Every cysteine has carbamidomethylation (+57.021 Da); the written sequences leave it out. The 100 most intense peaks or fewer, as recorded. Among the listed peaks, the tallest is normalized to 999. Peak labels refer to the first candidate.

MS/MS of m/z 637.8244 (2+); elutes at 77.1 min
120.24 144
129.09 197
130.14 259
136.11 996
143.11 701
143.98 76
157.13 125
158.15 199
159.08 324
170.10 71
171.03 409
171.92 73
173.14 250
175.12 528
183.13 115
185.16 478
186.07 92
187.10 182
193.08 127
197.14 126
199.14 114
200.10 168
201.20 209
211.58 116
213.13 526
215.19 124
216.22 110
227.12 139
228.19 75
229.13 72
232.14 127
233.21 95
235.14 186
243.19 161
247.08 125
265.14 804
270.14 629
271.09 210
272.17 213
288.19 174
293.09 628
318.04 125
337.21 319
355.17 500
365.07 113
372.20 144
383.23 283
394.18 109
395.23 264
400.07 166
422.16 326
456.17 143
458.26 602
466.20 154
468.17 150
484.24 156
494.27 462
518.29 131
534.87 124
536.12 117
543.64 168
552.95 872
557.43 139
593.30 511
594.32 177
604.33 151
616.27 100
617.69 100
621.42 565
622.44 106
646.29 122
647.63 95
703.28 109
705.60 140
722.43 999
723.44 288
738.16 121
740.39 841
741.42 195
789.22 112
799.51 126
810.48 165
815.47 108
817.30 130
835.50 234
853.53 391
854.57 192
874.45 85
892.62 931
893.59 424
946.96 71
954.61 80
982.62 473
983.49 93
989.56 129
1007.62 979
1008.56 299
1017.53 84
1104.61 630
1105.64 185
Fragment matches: 740.39 (y6), 265.14 (a2), 293.09 (b2), 175.12 (y1), 593.30 (y5), 982.62 (y8), 494.27 (y4), 853.53 (y7), 422.16 (b3), 395.23 (y3), 741.42 (y6 isotope), 854.57 (y7 isotope), 594.32 (y5 isotope), 232.14 (y2), 157.13 (y1-H2O), 394.18 (a3), 983.49 (y8 isotope)
Assignment: YEELFVVYGR (0.99)
Mods: none
Mass error: -0.0 ppm
Cleavages seen: 8 of 9
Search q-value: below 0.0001
Species: Mycolicibacterium smegmatis
Order not shown by the fragments: Y1-E2

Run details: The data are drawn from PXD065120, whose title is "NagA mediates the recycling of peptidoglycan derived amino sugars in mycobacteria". Biological source: Mycolicibacterium smegmatis. Recorded for this sample: material: whole cells; medium: Middlebrook 7H9; time: mid-exponential phase (OD600 0.8); genotype: nagA deletion mutant. Digestion was done with trypsin. Instrument = Orbitrap Fusion. Low-resolution MS/MS; allow 0.5 m/z on fragment masses.